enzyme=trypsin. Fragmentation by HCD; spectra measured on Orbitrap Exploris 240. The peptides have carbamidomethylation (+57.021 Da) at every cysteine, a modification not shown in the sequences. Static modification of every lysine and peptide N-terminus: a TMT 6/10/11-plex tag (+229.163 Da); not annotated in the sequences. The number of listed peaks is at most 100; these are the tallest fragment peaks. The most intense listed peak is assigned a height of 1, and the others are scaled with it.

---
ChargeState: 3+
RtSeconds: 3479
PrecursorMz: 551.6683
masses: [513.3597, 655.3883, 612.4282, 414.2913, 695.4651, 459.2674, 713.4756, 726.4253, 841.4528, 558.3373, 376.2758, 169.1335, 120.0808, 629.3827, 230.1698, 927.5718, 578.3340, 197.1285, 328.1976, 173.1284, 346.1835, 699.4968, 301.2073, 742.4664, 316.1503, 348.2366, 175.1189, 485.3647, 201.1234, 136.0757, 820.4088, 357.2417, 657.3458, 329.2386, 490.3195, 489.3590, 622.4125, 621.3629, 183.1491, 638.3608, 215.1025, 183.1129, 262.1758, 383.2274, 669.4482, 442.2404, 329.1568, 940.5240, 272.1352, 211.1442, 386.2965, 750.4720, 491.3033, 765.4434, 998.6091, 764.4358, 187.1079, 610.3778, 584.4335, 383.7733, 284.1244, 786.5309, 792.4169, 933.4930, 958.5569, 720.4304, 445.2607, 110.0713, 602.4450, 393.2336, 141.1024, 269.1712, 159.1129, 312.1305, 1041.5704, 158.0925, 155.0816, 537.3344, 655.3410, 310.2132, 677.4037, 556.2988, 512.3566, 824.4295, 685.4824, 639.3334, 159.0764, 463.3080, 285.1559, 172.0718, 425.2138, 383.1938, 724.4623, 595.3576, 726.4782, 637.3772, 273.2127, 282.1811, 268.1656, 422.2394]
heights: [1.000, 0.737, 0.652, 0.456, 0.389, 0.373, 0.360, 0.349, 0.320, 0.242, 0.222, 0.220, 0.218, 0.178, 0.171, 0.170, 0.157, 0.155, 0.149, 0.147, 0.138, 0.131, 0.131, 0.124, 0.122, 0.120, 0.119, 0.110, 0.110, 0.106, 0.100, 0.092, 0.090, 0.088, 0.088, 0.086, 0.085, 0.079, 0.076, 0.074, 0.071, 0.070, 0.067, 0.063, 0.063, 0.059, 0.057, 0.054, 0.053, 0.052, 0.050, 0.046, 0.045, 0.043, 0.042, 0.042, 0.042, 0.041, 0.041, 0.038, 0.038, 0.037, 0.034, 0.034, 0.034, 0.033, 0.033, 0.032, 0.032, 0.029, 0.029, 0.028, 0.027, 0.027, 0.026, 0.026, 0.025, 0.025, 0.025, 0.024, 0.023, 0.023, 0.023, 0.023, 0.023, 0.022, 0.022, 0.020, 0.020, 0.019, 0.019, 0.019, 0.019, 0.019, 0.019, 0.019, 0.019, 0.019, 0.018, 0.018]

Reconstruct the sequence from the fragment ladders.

Precursor: m/z 551.6683; charge: 3+; neutral mass: 1651.983 Da.

y series read C-terminus first; origin at water plus a proton (19.018):
y1 175.1189: +156.1011 = R
y3 346.1835: +171.0646 = possibly G + N (order not shown)
y4 459.2674: +113.0839 = L/I
y5 558.3373: +99.0699 = V
y6 655.3883: +97.0510 = P
y7 726.4253: +71.0370 = A
y8 841.4528: +115.0275 = D
y9 940.5240: +99.0712 = V
y10 1041.5704: +101.0464 = T
Interval from the last y ion to the full peptide (MH+): 611.42 = residues left unassigned

b ladder, read from the N-terminal end, beginning with a proton (1.007):
b1 301.2073: +300.2000 = A with the terminal +229.16
b2 414.2913: +113.0840 = L/I
b3 513.3597: +99.0684 = V
b4 612.4282: +99.0685 = V
b5 713.4756: +101.0474 = T
b7 927.5718: +214.0962 = possibly D + V (order not shown)
b8 998.6091: +71.0373 = A

These steps get as far as ALVVTVDAPVL(171.0646 Da)R, leaving the gaps open. Mass does not tell L from I, so L stands for either.

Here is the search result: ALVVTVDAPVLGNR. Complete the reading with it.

Gap 171.0646 -> GN (171.064)
Calculated mass 1651.982 Da; observed 1651.983 Da.

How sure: near certain, 99%
Peak identities: b3 (513.3597), y6 (655.3883), b4 (612.4282), b2 (414.2913), b5-H2O (695.4651), y4 (459.2674), b5 (713.4756), y7 (726.4253), y8 (841.4528), y5 (558.3373), internal PV-CO (169.1335), tag ion (230.1698), b7 (927.5718), internal PV (197.1285), y6++ (328.1976), internal VT-CO (173.1284), y3 (346.1835), b1 (301.2073), internal TVD (316.1503), y1 (175.1189), a3 (485.3647), internal VT (201.1234), y6-NH3 (638.3608), internal VD (215.1025), internal VT-H2O (183.1129), y4-NH3 (442.2404), y3-NH3 (329.1568), y9 (940.5240), y2-NH3 (272.1352), a2 (386.2965), b8 (998.6091), internal VD-CO (187.1079), a4 (584.4335), internal DAP (284.1244), y10 (1041.5704), y1-NH3 (158.0925), internal PVL (310.2132), y8-NH3 (824.4295), a5 (685.4824), internal LGN (285.1559), internal GN (172.0718), internal VDAP (383.1938), a1 (273.2127), internal APV (268.1656)